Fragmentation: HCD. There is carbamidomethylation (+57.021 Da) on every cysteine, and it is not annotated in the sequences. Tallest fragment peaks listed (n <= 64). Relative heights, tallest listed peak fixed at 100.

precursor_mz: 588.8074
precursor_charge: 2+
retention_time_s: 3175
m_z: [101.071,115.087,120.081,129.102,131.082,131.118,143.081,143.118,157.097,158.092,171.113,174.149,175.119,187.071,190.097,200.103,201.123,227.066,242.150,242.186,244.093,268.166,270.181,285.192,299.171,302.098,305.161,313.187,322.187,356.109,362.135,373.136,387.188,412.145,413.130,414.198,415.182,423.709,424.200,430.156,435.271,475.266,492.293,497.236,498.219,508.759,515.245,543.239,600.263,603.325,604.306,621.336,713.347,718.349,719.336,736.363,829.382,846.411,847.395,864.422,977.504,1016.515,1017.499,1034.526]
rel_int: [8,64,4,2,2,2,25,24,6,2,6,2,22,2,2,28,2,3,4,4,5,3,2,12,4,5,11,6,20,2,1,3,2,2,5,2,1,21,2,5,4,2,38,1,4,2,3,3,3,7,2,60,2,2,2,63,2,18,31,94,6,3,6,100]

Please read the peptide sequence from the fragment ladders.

Converting the precursor at m/z 588.8074 (2+) to neutral mass gives 1175.600 Da.

y series from the C-terminal end, starting value H2O + H+ (19.018):
y1 175.119: +156.101 = R
y2 322.187: +147.068 = F
y3 435.271: +113.084 = L/I
y4 492.293: +57.022 = G
y5 621.336: +129.043 = E
y6 736.363: +115.027 = D
y7 864.422: +128.059 = Q
y8 977.504: +113.082 = L/I
y9 1034.526: +57.022 = G
Going from the last y ion to the whole peptide (MH+): 142.08 = a gap consistent with A + A

The b series goes from the N-terminus, and its starting value is a proton (1.007):
b? 143.081: +142.074 = a gap consistent with A + A
b? 200.103: +57.022 = G
b? 313.187: +113.084 = L/I

Reading, N- to C-terminus: <142.074>GLQDEGLFR (unresolved stretches are given as masses). L stands for leucine or isoleucine, which have the same mass.

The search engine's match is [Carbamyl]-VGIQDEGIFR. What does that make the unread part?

142.074: [Carbamyl]-V, 142.074 by calculation
The peptide's calculated mass is 1175.593 Da.

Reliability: very high, 99%
Interpreted peaks: 101.071 Q immonium; 115.087 a(1); 120.081 F immonium; 143.081 b(1); 143.118 internal-GI-28; 158.092 y(1)-17; 171.113 internal-GI; 175.119 y(1); 187.071 internal-EG; 200.103 b(2); 242.150 internal-IQ; 244.093 internal-QD; 285.192 a(3); 299.171 internal-GIQ; 302.098 internal-DEG; 305.161 y(2)-17; 313.187 b(3); 322.187 y(2); 373.136 internal-QDE; 414.198 internal-GIQD; 415.182 internal-DEGI; 423.709 y(7)-18^2; 424.200 y(7)-17^2; 430.156 internal-QDEG; 435.271 y(3); 475.266 y(4)-17; 492.293 y(4); 508.759 y(9)-18^2; 603.325 y(5)-18; 604.306 y(5)-17; 621.336 y(5); 718.349 y(6)-18; 719.336 y(6)-17; 736.363 y(6); 846.411 y(7)-18; 847.395 y(7)-17; 864.422 y(7); 977.504 y(8); 1016.515 y(9)-18; 1017.499 y(9)-17; 1034.526 y(9)